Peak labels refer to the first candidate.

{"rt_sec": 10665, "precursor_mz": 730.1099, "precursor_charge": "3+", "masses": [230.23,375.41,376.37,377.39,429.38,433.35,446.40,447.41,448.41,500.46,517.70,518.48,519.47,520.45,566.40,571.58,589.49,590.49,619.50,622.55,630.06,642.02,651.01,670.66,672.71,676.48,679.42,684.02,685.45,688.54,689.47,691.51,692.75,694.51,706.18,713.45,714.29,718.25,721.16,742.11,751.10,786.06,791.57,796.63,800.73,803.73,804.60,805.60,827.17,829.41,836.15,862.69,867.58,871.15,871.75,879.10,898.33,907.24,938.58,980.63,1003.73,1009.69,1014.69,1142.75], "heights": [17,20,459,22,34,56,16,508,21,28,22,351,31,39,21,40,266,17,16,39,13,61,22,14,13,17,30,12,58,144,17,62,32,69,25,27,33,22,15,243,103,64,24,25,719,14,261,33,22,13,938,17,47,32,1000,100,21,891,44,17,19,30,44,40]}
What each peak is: 376.37 y1; 447.41 y2; 518.48 y3; 589.49 y4; 688.54 y5; 691.51 b4; 804.60 b5; 1014.69 b7; 1142.75 b8; 622.55 b9²⁺; 651.01 b10²⁺; 694.51 b11²⁺; 751.10 b12²⁺; 800.73 b13²⁺; 836.15 b14²⁺; 871.75 b15²⁺; 907.24 b16²⁺; 429.38 y2-H2O; 500.46 y3-H2O; 642.02 b10-H2O²⁺; 685.45 b11-H2O²⁺; 742.11 b12-H2O²⁺; 791.57 b13-H2O²⁺; 827.17 b14-H2O²⁺; 377.39 y1+i; 448.41 y2+i; 519.47 y3+i; 590.49 y4+i; 689.47 y5+i; 805.60 b5+i
Proposed peptides:
* (tmt)-YQAVLPIQTGSLVAAAK(tmt) (confident)
Modifications: a TMT 6/10/11-plex tag on the N-terminus and a TMT 6/10/11-plex tag on K17; Precursor mass error: +2.1 ppm; Cleavages seen: 12 of 16; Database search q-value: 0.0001; From protein: Male-specific lethal 1 homolog (MSL1, Q68DK7); Taxon: Homo sapiens

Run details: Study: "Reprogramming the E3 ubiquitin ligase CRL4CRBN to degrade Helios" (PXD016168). The sample comes from Homo sapiens. Experimental condition: run type: fraction series; strain: Jurkat; material: cells; health: T-cell acute lymphoblastic leukemia cell line; time: 4 hours; tmt channels: vehicle (DMSO) x3, ALV1 1 µM, ALV2 1 µM; fraction: 11. Protease for the digest: trypsin. Acquisition details: instrument Orbitrap Fusion Lumos, fragmentation CID. Fragment masses are of low resolution, good to about 0.5 m/z.